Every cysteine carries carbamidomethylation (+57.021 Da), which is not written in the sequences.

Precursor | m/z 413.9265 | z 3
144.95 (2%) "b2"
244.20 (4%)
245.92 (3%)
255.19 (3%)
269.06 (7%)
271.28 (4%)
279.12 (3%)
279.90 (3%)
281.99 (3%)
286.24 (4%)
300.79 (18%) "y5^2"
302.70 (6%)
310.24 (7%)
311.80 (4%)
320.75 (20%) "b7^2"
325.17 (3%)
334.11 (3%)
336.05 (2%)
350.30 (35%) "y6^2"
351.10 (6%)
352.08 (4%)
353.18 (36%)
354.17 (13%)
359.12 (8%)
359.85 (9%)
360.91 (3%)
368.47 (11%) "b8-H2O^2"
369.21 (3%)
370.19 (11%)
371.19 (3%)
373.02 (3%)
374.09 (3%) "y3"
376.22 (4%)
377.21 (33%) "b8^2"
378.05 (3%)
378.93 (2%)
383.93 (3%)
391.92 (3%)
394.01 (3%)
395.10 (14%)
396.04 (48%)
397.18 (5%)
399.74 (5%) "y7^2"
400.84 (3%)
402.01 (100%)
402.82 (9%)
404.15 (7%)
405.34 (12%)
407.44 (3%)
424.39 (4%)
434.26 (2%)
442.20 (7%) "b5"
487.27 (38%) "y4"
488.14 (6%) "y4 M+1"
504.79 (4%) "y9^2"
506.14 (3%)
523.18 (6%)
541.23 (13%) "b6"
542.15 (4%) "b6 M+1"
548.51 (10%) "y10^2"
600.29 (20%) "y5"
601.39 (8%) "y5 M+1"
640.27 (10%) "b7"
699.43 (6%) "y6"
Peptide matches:
1. GSSPIVVLLNLK	near certain
Molecular formula: C57H102N14O16
Calculated mass: 1238.7598 Da
Error: -1.7 ppm
Share of listed intensity explained: 39%
Backbone bonds with an ion: 7 of 11
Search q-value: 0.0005
Measured neutral mass: 1238.758 Da
Residues the ladder does not order: G1-S2, P4-I5, N10-K12

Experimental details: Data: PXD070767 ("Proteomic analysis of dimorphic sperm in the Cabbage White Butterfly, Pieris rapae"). Source species: Pieris rapae rapae. Sample conditions: health: wild-caught adult male. Proteolytic enzyme: trypsin. For these measurements the instrument was Orbitrap Fusion Lumos and fragmentation was done by CID. Fragment tolerance: 0.5 m/z.